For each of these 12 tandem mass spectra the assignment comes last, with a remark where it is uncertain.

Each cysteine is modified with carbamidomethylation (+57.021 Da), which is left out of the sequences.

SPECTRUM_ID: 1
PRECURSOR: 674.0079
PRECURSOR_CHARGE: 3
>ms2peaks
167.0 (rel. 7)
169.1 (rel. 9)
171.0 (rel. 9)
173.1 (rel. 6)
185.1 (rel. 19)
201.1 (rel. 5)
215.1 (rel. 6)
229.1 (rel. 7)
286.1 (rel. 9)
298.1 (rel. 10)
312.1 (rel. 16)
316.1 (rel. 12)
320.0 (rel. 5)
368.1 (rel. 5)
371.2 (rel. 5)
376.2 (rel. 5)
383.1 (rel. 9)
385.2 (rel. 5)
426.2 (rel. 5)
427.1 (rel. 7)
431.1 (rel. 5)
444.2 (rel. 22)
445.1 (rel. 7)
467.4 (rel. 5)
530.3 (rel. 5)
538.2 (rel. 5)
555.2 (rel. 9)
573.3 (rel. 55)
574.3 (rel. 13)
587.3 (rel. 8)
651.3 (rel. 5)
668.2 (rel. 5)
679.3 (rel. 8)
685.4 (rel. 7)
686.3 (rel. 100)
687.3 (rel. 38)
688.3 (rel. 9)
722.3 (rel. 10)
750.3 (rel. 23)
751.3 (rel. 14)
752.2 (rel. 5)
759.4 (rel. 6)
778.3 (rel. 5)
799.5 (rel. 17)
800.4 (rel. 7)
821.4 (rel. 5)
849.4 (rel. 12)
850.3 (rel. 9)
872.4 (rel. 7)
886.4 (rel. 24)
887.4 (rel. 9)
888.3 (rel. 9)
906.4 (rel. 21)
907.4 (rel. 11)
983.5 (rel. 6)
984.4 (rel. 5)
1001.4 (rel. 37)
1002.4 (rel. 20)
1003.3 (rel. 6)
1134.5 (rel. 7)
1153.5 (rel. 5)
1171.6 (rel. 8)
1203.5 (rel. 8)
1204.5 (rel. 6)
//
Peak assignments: 185.1 y1 | 316.1 y2 | 444.2 y3 | 573.3 y4 | 686.3 y5 | 799.5 y6 | 886.4 y7 | 1001.4 y8 | 1171.6 y10 | 169.1 b2 | 383.1 b4 | 530.3 b5 | 587.3 b6 | 750.3 b7 | 849.4 b8 | 906.4 b9 | 1134.5 b11 | 167.0 y1-H2O | 298.1 y2-H2O | 426.2 y3-H2O | 427.1 y3-NH3 | 555.2 y4-H2O | 983.5 y8-H2O | 888.3 b9-H2O | 722.3 a7 | 821.4 a8 | 445.1 y3 M+1 | 574.3 y4 M+1 | 687.3 y5 M+1 | 751.3 b7 M+1 | 800.4 y6 M+1 | 887.4 y7 M+1 | 907.4 b9 M+1 | 1002.4 y8 M+1
Possible identities:
1. APVDFGYVGIDSILEQMR(+10.01)	confident, 99%
Theoretical neutral mass: 2019.0011 Da
Cleavages seen: 15 of 17
From protein: Septin-9 (SEPTIN9, Q9UHD8)
Protein positions: 272-289
Species: Homo sapiens
Measured neutral mass: 2019.002 Da
Order taken from the database: A1-P2, V3-D4

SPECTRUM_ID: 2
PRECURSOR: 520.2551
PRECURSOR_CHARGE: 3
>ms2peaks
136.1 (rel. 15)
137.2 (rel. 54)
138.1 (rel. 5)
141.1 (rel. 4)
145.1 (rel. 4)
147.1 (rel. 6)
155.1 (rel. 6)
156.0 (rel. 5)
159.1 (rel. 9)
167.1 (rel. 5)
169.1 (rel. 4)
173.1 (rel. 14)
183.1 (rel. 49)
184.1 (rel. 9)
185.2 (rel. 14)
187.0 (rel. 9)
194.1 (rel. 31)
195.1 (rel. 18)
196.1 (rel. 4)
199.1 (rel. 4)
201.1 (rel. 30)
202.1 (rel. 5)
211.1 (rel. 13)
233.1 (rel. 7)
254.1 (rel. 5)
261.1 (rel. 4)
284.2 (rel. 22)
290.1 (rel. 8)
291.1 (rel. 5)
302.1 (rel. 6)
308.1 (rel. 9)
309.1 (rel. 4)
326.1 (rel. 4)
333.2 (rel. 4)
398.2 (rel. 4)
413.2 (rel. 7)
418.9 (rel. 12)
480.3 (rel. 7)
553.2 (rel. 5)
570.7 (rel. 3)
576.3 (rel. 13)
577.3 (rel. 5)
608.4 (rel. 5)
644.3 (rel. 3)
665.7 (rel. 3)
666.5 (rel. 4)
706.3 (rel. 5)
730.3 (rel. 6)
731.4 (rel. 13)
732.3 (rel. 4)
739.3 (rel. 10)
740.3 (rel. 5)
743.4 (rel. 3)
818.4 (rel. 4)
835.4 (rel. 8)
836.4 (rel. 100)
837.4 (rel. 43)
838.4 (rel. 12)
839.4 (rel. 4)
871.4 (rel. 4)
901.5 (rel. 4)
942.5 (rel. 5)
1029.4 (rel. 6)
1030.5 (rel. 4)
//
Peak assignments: 185.2 y1 | 284.2 y2 | 413.2 y3 | 576.3 y4 | 739.3 y5 | 836.4 y6 | 418.9 y6^2+ | 608.4 y10^2+ | 818.4 y6-H2O | 211.1 b2-H2O | 326.1 b3-H2O | 201.1 a2 | 136.1 imm. Y | 577.3 y4 M+1 | 740.3 y5 M+1 | 837.4 y6 M+1
Possible identities:
1. EVDGEGK(+8.01)PYYEVR(+10.01)	confident, 99%
Theoretical neutral mass: 1557.7430 Da
Cleavages seen: 7 of 12
From protein: Dipeptidyl peptidase 3 (DPP3, Q9NY33)
Protein positions: 203-215
Species: Homo sapiens
Measured neutral mass: 1557.743 Da
Order taken from the database: E1-D3, G4-K7

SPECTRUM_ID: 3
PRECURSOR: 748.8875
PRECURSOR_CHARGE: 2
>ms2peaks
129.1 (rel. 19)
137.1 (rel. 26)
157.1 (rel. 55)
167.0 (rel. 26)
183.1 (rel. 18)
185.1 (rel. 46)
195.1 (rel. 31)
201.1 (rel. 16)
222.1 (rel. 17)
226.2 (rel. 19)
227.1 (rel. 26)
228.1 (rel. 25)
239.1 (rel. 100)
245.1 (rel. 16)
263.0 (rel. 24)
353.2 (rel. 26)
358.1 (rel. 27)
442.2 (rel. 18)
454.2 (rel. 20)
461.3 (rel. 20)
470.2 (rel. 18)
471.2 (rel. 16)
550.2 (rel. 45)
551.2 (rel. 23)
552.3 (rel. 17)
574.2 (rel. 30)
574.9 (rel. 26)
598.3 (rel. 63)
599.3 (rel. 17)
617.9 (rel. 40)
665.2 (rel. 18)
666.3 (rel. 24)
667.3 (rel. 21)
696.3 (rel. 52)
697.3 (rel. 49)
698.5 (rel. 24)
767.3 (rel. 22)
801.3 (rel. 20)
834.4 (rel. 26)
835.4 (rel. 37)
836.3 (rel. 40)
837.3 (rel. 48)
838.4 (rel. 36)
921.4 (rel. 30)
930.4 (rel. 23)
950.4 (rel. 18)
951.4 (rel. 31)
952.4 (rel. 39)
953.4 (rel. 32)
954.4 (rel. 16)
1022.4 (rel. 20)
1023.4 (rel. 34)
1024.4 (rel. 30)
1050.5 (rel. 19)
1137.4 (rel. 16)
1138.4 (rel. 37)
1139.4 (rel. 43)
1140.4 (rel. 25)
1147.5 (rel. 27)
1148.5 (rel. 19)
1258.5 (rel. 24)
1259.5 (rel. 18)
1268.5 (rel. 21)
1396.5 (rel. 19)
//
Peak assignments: 226.2 y2 | 470.2 y4 | 696.3 y6 | 767.3 y7 | 930.4 y8 | 1258.5 y11 | 239.1 b2 | 353.2 b3 | 454.2 b4 | 801.3 b7 | 137.1 y1-H2O | 550.2 b5-NH3 | 1259.5 y11 M+1
Possible identities:
1. THNTLYAPEMLAK(+8.01)	confident, 99%
Theoretical neutral mass: 1495.7584 Da
Cleavages seen: 8 of 12
From protein: Exportin-5 (XPO5, Q9HAV4)
Protein positions: 782-794
Species: Homo sapiens
Measured neutral mass: 1495.760 Da
Order taken from the database: T1-H2, P8-E9, M10-L11, A12-K13

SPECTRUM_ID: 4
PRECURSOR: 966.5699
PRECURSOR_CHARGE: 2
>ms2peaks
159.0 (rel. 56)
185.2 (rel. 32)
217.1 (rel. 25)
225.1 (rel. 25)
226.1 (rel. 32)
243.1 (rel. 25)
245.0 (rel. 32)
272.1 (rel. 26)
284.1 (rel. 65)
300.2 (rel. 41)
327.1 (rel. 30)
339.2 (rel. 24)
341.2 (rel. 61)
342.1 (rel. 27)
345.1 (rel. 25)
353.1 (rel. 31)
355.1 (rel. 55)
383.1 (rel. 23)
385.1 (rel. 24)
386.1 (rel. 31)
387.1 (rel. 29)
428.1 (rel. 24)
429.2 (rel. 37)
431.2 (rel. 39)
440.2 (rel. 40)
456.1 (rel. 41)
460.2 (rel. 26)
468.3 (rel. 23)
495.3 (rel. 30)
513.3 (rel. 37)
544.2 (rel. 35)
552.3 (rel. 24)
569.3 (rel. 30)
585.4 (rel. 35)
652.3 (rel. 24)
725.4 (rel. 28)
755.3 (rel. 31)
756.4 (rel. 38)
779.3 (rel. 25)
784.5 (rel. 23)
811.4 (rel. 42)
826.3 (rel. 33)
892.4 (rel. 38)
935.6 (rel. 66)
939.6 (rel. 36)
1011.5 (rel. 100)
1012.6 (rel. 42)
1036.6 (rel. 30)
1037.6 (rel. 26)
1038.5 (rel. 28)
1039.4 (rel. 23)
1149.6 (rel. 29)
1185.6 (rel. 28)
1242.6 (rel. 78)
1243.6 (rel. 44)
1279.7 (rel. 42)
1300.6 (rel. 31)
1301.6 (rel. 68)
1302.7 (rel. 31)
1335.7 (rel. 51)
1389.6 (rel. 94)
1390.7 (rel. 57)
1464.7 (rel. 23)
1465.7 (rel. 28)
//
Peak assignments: -
Possible identities: not identified
Measured neutral mass: 1931.125 Da

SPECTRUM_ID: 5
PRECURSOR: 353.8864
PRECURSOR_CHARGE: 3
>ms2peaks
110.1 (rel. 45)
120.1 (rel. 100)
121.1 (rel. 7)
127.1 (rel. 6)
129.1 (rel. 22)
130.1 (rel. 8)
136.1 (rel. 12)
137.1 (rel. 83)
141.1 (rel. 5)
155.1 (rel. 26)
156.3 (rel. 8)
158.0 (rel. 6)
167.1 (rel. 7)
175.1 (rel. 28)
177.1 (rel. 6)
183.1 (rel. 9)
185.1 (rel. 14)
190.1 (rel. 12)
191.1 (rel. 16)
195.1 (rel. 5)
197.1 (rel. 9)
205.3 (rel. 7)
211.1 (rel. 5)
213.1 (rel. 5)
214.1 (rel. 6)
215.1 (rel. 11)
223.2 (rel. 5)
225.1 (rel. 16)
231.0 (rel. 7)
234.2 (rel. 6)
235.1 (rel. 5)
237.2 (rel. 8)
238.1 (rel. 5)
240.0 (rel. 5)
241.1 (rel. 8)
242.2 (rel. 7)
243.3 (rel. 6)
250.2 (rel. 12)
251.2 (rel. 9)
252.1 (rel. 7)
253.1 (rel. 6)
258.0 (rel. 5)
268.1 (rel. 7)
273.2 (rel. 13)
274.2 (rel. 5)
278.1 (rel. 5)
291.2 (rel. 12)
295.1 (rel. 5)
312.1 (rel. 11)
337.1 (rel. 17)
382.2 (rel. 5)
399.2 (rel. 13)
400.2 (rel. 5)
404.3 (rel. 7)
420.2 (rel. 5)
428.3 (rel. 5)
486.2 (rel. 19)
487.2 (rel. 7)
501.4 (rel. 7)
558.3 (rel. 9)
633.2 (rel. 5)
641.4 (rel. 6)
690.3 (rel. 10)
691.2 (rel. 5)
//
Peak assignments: 155.1 y1 | 291.2 y2 | 404.3 y3 | 501.4 y4 | 558.3 y5 | 137.1 y1-H2O | 273.2 y2-H2O | 190.1 b2-H2O | 191.1 b2-NH3 | 337.1 b3-H2O | 120.1 imm. F
Possible identities:
1. K(+8.01)AFM(+15.99)GPLK(+8.01)K(+8.01)	confident, 99%
Theoretical neutral mass: 1058.6373 Da
Cleavages seen: 5 of 8
From protein: Large ribosomal subunit protein uL3 (RPL3, P39023)
Protein positions: 386-394
Species: Homo sapiens
Measured neutral mass: 1058.637 Da
Order taken from the database: K1-M4

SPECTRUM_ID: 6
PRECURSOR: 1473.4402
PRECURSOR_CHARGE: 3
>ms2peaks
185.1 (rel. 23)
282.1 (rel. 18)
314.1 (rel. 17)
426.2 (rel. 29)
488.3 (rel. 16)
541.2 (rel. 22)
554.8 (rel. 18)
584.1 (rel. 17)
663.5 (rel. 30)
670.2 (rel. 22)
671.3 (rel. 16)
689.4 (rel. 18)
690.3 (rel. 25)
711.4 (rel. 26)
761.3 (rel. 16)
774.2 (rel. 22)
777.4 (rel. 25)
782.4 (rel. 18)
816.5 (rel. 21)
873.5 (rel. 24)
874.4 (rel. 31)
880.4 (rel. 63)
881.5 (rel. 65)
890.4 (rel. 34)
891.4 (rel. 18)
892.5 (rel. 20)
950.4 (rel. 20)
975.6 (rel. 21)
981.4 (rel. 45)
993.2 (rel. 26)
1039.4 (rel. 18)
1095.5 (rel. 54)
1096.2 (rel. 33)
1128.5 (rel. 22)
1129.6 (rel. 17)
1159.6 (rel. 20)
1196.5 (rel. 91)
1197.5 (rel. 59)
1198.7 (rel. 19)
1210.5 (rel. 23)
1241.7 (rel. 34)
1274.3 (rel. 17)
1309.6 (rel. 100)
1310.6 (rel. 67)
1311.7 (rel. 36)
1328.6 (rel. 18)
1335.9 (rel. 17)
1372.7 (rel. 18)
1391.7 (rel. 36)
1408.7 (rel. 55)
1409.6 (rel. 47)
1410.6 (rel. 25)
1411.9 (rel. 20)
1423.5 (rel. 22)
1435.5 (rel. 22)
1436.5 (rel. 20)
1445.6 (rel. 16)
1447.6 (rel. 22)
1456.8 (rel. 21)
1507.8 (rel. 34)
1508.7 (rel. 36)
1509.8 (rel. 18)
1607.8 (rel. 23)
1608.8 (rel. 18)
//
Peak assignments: -
Possible identities: unassigned
Measured neutral mass: 4417.299 Da

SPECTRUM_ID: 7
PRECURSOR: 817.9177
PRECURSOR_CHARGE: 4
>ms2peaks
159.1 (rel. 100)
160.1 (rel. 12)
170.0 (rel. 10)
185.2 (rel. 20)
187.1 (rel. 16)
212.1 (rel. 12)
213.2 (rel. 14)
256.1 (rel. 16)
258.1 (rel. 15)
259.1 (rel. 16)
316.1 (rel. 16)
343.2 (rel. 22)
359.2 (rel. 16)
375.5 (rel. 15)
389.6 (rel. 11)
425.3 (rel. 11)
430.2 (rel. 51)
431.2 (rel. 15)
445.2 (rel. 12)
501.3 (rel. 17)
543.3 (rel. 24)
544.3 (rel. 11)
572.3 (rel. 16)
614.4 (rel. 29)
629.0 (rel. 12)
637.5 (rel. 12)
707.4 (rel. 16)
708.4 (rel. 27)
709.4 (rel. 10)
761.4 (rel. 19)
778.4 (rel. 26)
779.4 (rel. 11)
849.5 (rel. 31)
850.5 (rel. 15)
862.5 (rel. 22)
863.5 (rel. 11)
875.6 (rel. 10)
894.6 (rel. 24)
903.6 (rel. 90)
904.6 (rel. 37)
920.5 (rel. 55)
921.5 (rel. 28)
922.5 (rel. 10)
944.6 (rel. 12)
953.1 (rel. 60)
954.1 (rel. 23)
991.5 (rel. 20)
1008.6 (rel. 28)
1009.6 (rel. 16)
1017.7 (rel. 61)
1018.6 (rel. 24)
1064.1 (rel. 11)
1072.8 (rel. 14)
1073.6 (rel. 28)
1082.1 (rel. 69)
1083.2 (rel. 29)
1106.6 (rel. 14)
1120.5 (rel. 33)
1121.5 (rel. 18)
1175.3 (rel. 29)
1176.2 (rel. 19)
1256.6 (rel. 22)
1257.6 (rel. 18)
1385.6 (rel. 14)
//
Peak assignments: 256.1 y2 | 343.2 y3 | 430.2 y4 | 543.3 y5 | 614.4 y6 | 761.4 y7 | 862.5 y8 | 991.5 y9 | 1120.5 y10 | 1256.6 y11 | 629.0 y11^2+ | 1385.6 y12 | 903.6 y16^2+ | 953.1 y17^2+ | 1017.7 y18^2+ | 1082.1 y19^2+ | 1175.3 y20^2+ | 213.2 b2 | 707.4 b6 | 778.4 b7 | 849.5 b8 | 425.3 b8^2+ | 920.5 b9 | 1106.6 b10 | 894.6 y16-H2O^2+ | 1008.6 y18-H2O^2+ | 185.2 a2 | 159.1 imm. W | 431.2 y4 M+1 | 544.3 y5 M+1 | 779.4 b7 M+1 | 850.5 b8 M+1 | 863.5 y8 M+1 | 921.5 b9 M+1 | 1121.5 y10 M+1 | 1257.6 y11 M+1
Possible identities:
1. VLK(+8.01)PNFAAAWEEVGDTFEK(+8.01)EETFALSSTK(+8.01)	confident, 99%
Theoretical neutral mass: 3267.6402 Da
Cleavages seen: 20 of 28
From protein: Coatomer subunit gamma-2 (COPG2, Q9UBF2)
Protein positions: 764-792
Species: Homo sapiens
Measured neutral mass: 3267.642 Da
Order taken from the database: V1-L2, K3-F6, G14-F17, T28-K29

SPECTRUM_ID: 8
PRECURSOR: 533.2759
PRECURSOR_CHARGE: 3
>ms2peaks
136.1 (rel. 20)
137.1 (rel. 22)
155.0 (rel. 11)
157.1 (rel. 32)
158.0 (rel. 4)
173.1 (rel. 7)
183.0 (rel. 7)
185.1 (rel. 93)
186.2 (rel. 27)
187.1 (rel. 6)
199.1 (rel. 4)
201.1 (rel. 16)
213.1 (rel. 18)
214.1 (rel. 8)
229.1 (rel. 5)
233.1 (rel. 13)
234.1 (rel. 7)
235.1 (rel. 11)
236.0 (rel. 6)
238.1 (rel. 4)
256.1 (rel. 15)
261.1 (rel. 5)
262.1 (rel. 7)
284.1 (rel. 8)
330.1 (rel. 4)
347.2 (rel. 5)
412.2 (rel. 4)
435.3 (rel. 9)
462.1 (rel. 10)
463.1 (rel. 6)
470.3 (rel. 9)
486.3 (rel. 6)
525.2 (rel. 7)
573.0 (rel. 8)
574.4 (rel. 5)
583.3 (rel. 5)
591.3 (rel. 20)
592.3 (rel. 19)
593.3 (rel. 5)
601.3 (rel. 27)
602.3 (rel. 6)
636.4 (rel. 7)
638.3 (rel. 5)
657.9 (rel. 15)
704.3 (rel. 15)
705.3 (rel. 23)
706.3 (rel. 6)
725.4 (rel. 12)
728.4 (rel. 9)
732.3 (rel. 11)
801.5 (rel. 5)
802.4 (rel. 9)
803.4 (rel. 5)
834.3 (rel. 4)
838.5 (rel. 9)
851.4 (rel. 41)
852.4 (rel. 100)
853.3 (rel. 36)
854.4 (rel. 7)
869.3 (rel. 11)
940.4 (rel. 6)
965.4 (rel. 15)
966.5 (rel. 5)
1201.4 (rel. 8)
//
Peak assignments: 155.0 y1 | 256.1 y2 | 486.3 y4 | 732.3 y6 | 869.3 y7 | 435.3 y7^2+ | 940.4 y8 | 1201.4 y11 | 657.9 y12^2+ | 185.1 b2 | 284.1 b3 | 137.1 y1-H2O | 238.1 y2-H2O | 583.3 y5-H2O | 851.4 y7-H2O | 852.4 y7-NH3 | 157.1 a2 | 601.3 y5 or y11^2+ | 853.3 y7-NH3 M+1
Possible identities:
1. ALVLGGFAHMDTETK(+8.01)	confident, 99%
Theoretical neutral mass: 1596.8061 Da
Cleavages seen: 9 of 14
From protein: Exportin-4 (XPO4, Q9C0E2)
Protein positions: 754-768
Species: Homo sapiens
Measured neutral mass: 1596.806 Da
Order taken from the database: A1-L2, G5-F7, M10-D11, T12-E13

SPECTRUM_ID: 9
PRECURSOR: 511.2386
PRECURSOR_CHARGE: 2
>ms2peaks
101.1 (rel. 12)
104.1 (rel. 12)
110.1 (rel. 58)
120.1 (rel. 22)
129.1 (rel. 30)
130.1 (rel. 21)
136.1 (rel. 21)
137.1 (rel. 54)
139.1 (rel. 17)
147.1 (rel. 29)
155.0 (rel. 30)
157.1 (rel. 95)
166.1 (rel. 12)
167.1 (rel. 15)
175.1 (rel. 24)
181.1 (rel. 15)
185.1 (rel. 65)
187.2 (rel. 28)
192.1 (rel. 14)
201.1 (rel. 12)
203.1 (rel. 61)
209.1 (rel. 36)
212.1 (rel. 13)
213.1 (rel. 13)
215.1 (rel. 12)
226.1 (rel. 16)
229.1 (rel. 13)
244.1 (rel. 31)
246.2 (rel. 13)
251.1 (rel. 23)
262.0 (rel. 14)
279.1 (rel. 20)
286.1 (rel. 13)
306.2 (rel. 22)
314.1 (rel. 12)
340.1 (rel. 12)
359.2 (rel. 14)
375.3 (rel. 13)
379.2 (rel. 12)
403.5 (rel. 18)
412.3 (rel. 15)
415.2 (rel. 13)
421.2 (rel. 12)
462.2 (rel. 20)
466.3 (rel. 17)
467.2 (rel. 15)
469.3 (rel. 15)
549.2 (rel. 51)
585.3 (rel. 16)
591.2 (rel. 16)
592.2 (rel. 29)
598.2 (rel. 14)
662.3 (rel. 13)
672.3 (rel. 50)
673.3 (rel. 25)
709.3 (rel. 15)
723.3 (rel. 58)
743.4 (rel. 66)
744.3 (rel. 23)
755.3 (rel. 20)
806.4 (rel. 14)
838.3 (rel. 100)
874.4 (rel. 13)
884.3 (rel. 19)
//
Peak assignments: -
Possible identities: no peptide assigned
Measured neutral mass: 1020.463 Da

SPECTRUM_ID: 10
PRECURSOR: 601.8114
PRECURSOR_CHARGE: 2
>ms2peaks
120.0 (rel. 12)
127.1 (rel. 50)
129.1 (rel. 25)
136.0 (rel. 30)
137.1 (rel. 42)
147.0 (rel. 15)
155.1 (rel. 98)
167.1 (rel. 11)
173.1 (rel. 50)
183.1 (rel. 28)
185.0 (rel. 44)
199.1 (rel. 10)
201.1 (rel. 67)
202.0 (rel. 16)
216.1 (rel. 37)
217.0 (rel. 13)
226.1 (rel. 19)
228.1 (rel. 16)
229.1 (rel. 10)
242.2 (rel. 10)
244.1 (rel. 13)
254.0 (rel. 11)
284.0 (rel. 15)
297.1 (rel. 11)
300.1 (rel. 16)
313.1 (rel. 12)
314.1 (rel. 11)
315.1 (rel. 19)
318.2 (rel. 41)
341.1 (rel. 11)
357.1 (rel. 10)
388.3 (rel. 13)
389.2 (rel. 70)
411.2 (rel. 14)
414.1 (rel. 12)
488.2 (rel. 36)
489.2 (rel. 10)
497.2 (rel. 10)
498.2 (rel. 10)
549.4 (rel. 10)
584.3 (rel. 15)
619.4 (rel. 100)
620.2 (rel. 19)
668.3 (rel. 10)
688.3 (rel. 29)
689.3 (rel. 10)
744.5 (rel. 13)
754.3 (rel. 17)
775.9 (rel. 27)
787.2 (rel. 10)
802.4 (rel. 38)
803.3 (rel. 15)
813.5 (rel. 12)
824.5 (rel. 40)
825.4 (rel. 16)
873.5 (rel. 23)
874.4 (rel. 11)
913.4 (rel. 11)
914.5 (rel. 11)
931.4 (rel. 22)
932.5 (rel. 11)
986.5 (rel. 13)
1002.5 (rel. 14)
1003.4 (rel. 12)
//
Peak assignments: 155.1 y1 | 318.2 y2 | 389.2 y3 | 488.2 y4 | 688.3 y6 | 802.4 y7 | 931.4 y8 | 1002.5 y9 | 201.1 b2 | 137.1 y1-H2O | 300.1 y2-H2O | 913.4 y8-H2O | 183.1 b2-H2O | 254.0 b3-H2O | 497.2 b5-H2O | 498.2 b5-NH3 | 173.1 a2 | 244.1 a3 | 584.3 y5-NH3 or b6-H2O | 136.0 imm. Y | 489.2 y4 M+1 | 689.3 y6 M+1 | 803.3 y7 M+1 | 932.5 y8 M+1
Possible identities:
1. EAAENSLVAYK(+8.01)	confident, 99%
Theoretical neutral mass: 1201.6070 Da
Cleavages seen: 8 of 10
From protein: 14-3-3 protein epsilon (YWHAE, P62258)
Protein positions: 143-153
Species: Homo sapiens
Measured neutral mass: 1201.608 Da
Order taken from the database: E1-A2, S6-L7

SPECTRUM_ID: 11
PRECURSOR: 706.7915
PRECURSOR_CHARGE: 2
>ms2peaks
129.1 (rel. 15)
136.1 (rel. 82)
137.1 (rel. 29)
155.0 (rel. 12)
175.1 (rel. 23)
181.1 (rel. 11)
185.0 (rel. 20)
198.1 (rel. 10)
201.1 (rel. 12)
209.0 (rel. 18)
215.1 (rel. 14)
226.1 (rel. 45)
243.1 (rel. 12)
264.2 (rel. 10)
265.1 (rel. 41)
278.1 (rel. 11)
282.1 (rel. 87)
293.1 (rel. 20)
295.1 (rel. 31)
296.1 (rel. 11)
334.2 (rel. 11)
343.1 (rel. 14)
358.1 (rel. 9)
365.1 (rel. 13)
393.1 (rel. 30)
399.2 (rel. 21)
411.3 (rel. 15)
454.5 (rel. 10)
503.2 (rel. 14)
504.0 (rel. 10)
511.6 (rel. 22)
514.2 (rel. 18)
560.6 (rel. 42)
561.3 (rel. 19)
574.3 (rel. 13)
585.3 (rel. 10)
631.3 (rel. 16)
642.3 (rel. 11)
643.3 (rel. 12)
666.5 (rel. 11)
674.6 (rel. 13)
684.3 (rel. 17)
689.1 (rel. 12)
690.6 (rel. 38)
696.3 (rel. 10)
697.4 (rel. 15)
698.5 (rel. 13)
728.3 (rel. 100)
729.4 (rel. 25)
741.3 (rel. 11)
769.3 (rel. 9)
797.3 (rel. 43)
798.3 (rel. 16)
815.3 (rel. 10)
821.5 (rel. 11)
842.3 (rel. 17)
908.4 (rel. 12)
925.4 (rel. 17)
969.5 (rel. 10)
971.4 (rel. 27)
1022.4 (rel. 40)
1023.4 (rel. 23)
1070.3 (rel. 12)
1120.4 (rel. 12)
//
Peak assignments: 185.0 y1 | 282.1 y2 | 411.3 y3 | 574.3 y4 | 631.3 y5 | 728.3 y6 | 1023.4 y8 | 1120.4 y9 | 560.6 y9^2+ | 293.1 b2 | 264.2 y2-H2O | 797.3 y7-H3PO4 | 925.4 y8-H3PO4 | 1022.4 y9-H3PO4 | 684.3 b6-H3PO4 | 741.3 b7-H3PO4 | 265.1 a2 | 729.4 y6 M+1 | 798.3 y7-H3PO4 M+1
Possible identities:
1. YEPQS(+79.97)PGYEPR(+10.01)	confident, 99%
Theoretical neutral mass: 1411.5685 Da
Cleavages seen: 8 of 10
From protein: Zinc finger protein 768 (ZNF768, Q9H5H4)
Protein positions: 121-131
Species: Homo sapiens
Measured neutral mass: 1411.568 Da
Order taken from the database: Y1-E2, Q4-S5

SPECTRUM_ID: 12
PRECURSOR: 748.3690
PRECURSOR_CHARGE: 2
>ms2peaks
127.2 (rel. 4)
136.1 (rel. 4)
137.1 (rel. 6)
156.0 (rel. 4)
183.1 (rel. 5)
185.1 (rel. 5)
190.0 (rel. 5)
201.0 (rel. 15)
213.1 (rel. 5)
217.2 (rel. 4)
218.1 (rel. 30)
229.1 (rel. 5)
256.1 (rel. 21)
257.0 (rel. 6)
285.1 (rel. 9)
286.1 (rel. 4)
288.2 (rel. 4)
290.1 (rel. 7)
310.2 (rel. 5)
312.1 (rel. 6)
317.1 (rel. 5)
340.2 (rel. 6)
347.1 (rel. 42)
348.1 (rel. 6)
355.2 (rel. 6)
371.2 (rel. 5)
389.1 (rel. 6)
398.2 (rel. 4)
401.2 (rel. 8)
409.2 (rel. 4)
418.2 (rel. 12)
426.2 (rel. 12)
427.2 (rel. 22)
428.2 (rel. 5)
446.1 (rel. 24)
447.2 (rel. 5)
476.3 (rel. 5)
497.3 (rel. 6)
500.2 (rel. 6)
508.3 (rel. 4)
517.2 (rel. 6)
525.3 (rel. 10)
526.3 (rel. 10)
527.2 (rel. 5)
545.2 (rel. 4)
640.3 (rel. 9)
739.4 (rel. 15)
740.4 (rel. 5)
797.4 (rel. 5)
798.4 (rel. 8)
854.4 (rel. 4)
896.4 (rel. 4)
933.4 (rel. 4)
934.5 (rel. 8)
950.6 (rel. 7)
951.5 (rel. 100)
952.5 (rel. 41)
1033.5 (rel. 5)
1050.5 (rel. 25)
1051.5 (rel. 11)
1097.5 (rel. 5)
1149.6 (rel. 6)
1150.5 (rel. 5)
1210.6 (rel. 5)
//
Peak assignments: 340.2 y3 | 427.2 y4 | 526.3 y5 | 640.3 y6 | 739.4 y7 | 854.4 y8 | 951.5 y9 | 476.3 y9^2+ | 1050.5 y10 | 1149.6 y11 | 218.1 b2 | 347.1 b3 | 446.1 b4 | 545.2 b5 | 137.1 y1-H2O | 409.2 y4-H2O | 508.3 y5-H2O | 933.4 y9-H2O | 934.5 y9-NH3 | 1033.5 y10-NH3 | 201.0 b2-NH3 | 190.0 a2 | 418.2 a4 | 517.2 a5 | 447.2 b4 M+1 | 740.4 y7 M+1 | 952.5 y9 M+1 | 1150.5 y11 M+1
Possible identities:
1. GCEVVPDVNVSGQK(+8.01)	confident, 99%
Theoretical neutral mass: 1494.7228 Da
Cleavages seen: 10 of 13
From protein: Fermitin family homolog 3 (FERMT3, Q86UX7)
Protein positions: 406-419
Species: Homo sapiens
Measured neutral mass: 1494.723 Da
Order taken from the database: G1-C2, G12-K14

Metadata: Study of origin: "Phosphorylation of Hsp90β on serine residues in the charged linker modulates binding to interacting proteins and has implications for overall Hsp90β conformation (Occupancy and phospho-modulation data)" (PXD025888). Organism(s): Homo sapiens. Human Hsp90β phosphorylation at two linker serines was measured in cultured cell lines by targeted mass spectrometry, and compared across stresses, drugs and cellular compartments. Wild type and a non-phosphorylatable double alanine mutant were also compared for interacting proteins. Instrument for these spectra: Orbitrap Fusion. Fragments were measured at unit resolution, so match them within 0.5 m/z.